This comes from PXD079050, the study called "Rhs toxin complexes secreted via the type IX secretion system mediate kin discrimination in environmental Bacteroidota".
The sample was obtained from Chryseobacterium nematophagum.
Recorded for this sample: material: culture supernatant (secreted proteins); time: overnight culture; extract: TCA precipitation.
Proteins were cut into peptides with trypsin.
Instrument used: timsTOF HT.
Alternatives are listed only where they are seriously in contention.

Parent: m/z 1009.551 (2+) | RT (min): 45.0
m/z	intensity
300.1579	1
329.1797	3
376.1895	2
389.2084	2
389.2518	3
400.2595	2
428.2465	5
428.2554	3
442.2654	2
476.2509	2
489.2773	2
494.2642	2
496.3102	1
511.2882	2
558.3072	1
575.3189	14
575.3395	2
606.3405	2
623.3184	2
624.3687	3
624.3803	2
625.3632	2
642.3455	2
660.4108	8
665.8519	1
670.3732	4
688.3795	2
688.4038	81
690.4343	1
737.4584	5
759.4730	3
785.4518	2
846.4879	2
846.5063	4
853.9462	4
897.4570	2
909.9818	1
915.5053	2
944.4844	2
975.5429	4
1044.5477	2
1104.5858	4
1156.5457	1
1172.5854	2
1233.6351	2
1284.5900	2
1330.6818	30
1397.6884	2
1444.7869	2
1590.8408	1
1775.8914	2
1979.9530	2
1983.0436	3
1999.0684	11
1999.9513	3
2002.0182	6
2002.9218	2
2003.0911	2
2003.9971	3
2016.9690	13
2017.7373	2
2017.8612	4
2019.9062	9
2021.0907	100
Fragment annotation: {"y3": 389.2518, "y7": 759.4730, "y8": 846.5063, "y9": 975.5429, "y10": 1104.5858, "y11": 1233.6351, "y12": 1330.6818, "y12++": 665.8519, "y14": 1590.8408, "y16++": 909.9818, "b3": 329.1797, "b4": 428.2465, "b5": 575.3189, "b6": 688.4038, "b7": 785.4518, "b10": 1172.5854, "a6": 660.4108, "int AEV": 300.1579, "int EVF": 376.1895}
Leading candidate: KAEVFLPEQ[Deamidated]ESGSLILTR (0.99)
PTMs: deamidation on Q9; Chemical formula: C90H148N22O30; Intensity explained: 43%; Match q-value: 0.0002; Order taken from the database: K1-A2, G12-I15, L16-R18